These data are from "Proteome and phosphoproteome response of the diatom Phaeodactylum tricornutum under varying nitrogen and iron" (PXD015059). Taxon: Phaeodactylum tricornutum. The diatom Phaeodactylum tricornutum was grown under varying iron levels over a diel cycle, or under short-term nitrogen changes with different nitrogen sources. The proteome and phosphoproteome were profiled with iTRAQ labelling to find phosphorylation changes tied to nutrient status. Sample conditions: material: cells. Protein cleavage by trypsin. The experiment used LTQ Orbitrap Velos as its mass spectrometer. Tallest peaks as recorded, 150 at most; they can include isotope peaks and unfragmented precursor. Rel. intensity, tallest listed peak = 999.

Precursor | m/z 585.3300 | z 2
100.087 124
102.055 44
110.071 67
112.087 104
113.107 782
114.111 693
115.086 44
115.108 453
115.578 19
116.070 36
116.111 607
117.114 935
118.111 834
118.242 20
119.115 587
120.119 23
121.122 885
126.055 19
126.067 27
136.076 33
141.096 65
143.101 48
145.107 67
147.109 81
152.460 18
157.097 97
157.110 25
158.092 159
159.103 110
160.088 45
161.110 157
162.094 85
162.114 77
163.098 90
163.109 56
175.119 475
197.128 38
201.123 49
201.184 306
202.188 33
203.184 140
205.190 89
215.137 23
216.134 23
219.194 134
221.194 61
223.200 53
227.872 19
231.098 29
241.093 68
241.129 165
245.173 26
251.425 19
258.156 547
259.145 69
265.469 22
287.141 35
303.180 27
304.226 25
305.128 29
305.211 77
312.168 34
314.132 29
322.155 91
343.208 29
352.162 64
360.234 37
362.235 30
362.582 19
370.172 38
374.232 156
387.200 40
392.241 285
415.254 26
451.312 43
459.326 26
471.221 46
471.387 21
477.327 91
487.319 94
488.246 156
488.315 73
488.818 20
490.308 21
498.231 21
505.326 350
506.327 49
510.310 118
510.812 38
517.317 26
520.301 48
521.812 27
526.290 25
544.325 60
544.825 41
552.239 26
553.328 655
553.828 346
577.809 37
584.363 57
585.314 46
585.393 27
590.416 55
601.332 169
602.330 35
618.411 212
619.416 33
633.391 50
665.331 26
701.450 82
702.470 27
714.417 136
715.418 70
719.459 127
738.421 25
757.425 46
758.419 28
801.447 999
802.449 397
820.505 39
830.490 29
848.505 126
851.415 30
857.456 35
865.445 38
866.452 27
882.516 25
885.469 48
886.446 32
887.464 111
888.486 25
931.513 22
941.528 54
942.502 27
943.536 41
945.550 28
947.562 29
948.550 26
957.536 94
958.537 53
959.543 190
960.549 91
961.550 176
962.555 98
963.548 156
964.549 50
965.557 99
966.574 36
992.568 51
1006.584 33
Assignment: [iTRAQ8plex]-SLITEM[Oxidation]R, probability 99%
Modified residues: an iTRAQ 8-plex tag on the N-terminus and oxidation on M6; Chemical formula: C42[13C]7H88N13[15N]O16S; Calculated monoisotopic mass: 1168.6429 Da; Mass error: +2.2 ppm; Matched intensity: 59%; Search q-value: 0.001; Protein match: Uncharacterized protein (PHATRDRAFT_44332, B7FTR2); Protein positions: 691-697; Organism: Phaeodactylum tricornutum; Order not fixed by the main ion series: none
Explained peaks: [(175.12, "y1+"), (322.16, "y2+"), (552.24, "y4+"), (665.33, "y5+"), (392.24, "b1+"), (505.33, "b2+"), (618.41, "b3+"), (719.46, "b4+"), (848.51, "b5+"), (157.11, "y1-H2O+"), (158.09, "y1-NH3+"), (258.16, "y2-CH4SO+"), (305.13, "y2-NH3+"), (387.20, "y3-CH4SO+"), (488.25, "y4-CH4SO+"), (601.33, "y5-CH4SO+"), (714.42, "y6-CH4SO+"), (487.32, "b2-H2O+"), (701.45, "b4-H2O+"), (830.49, "b5-H2O+"), (477.33, "a2+"), (590.42, "a3+"), (820.51, "a5+"), (553.33, "p-CH4SO++"), (102.06, "imm(E)"), (112.09, "imm(R-NH3)"), (305.21, "intact tag"), (113.11, "tag reporter"), (114.11, "tag reporter"), (115.11, "tag reporter"), (116.11, "tag reporter"), (117.11, "tag reporter"), (118.11, "tag reporter"), (119.12, "tag reporter"), (120.12, "tag reporter"), (121.12, "tag reporter"), (506.33, "b2+ iso1"), (553.83, "p-CH4SO++ iso1"), (602.33, "y5-CH4SO+ iso1"), (619.42, "b3+ iso1"), (715.42, "y6-CH4SO+ iso1")]